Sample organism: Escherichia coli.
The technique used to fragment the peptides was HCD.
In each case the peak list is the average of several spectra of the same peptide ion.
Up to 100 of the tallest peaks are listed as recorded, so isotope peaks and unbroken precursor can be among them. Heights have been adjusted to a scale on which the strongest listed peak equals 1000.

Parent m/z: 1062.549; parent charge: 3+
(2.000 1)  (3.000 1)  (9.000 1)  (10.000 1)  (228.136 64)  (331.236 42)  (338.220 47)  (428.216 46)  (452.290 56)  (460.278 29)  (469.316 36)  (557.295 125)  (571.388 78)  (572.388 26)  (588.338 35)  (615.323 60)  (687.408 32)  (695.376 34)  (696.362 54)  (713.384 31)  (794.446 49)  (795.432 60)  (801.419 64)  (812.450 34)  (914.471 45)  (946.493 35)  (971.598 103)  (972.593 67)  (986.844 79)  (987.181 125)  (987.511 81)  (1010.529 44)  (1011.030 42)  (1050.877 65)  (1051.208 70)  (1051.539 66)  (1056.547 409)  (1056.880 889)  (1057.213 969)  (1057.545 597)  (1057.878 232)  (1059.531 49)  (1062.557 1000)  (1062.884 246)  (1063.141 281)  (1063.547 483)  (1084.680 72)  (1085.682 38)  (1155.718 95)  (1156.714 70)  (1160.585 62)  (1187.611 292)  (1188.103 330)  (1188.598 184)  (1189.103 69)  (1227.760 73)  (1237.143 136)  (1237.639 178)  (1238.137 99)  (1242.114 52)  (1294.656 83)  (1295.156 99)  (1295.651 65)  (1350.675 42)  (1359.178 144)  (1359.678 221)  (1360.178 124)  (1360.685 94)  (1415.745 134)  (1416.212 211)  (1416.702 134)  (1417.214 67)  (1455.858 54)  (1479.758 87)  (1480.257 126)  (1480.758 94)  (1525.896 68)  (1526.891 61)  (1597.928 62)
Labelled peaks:
ion	m/z
y3	331.236
y4	460.278
y5	588.338
y6	687.408
y9	1059.531
y10	1160.585
y16^2+	946.493
y17^2+	1010.529
y20^2+	1187.611
y21^2+	1237.143
y23^2+	1359.178
y25^2+	1479.758
y25^3+	986.844
b2	228.136
b4	469.316
b6	713.384
b7	812.450
b11	1294.656
y23-17^2+	1350.675
b3-18	338.220
b4-17	452.290
b6-18	695.376
b6-17	696.362
b7-18	794.446
b7-17	795.432
precursor-18^3+	1056.547
precursor-17^3+	1056.880
precursor^3+	1062.557
y25^3+ M+1	987.181
y25^3+ M+2	987.511
y17^2+ M+1	1011.030
precursor-17^3+ M+1	1057.213
precursor-17^3+ M+2	1057.545
precursor-17^3+ M+3	1057.878
precursor^3+ M+1	1062.884
y20^2+ M+1	1188.103
y20^2+ M+2	1188.598
y20^2+ M+3	1189.103
y21^2+ M+1	1237.639
y21^2+ M+2	1238.137
b11 M+1	1295.651
y23^2+ M+1	1359.678
y23^2+ M+2	1360.178
y23^2+ M+3	1360.685
y25^2+ M+1	1480.257
y25^2+ M+2	1480.758
Ranking:
- QVKIEDVPQEQRDIFSLTNEEVQELAK (secure)
Modified residues: none
Cleavages seen: 12 of 26
Source protein: Phosphoenolpyruvate synthase (ppsA, P23538)
Location: 278-304